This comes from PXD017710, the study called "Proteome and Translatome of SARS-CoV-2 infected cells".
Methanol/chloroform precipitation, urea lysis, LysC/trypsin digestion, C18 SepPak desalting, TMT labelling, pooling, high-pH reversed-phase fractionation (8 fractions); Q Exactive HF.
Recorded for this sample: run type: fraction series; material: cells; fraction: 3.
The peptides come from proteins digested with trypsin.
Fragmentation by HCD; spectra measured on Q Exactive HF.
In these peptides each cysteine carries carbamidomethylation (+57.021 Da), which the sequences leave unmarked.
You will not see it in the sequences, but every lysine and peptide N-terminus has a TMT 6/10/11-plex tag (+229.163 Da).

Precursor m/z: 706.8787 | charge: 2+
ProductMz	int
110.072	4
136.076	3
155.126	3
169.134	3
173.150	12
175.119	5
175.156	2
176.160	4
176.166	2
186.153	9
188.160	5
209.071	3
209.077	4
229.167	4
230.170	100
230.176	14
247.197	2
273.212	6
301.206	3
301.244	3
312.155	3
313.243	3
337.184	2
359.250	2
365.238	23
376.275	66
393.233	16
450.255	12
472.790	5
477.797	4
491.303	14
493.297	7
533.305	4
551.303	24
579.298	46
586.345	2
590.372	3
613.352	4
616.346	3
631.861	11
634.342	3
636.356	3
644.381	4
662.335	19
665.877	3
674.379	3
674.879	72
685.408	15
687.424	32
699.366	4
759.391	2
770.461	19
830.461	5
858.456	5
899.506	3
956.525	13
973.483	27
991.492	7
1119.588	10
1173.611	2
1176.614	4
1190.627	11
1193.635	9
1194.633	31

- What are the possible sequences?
  YGEM[Oxidation]PVDK
Certainty: confident

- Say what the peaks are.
  376.275 y1
491.303 y2
590.372 y3
687.424 y4
393.233 b1
450.255 b2
579.298 b3
359.250 y1-NH3
770.461 y5-CH4SO
899.506 y6-CH4SO
956.525 y7-CH4SO
662.335 b4-CH4SO
759.391 b5-CH4SO
858.456 b6-CH4SO
973.483 b7-CH4SO
365.238 a1
551.303 a3
674.879 prec-CH4SO^2+
312.155 int PVD
136.076 imm. Y
230.170 tag ion

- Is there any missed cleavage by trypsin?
  The peptide contains none.

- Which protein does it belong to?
  Scaffold protein ILK (ILK, Q13418), residues 132 to 139.

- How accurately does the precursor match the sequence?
  The computed m/z is 706.8784; the error is therefore +0.4 ppm.

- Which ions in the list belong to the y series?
  y1, y2, y3 and y4.